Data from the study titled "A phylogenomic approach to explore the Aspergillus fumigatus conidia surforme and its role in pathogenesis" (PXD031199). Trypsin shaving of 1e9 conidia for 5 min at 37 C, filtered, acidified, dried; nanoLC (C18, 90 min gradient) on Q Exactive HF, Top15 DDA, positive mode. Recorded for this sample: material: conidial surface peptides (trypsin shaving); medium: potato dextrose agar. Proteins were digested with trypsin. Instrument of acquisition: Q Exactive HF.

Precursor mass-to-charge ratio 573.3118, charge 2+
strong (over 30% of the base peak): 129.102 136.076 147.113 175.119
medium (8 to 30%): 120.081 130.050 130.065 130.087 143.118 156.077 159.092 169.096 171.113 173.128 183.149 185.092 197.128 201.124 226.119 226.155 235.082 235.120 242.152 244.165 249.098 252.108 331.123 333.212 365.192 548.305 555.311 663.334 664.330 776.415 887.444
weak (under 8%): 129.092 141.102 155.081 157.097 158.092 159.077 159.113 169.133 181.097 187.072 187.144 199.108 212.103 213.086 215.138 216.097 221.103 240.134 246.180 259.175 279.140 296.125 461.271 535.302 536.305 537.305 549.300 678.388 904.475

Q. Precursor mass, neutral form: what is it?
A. By the relation M = (m/z − 1.00728) × 2, M is 1144.609 Da.

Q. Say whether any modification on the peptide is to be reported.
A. No modifications to list.

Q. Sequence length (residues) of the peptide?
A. A total of 12 residues.

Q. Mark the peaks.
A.
- 129.102: y1-H2O
- 130.087: y1-NH3
- 147.113: y1
- 216.097: SGA internal
- 242.152: b3
- 246.180: y2
- 331.123: DSGA internal
- 333.212: y3
- 461.271: y5
- 548.305: y6
- 663.334: y7
- 776.415: y8
- 887.444: y9-NH3
- 904.475: y9

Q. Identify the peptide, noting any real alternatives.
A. {"AGLQLDSGASVK": "99%"}

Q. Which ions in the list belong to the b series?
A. b3.

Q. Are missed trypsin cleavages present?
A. None were missed.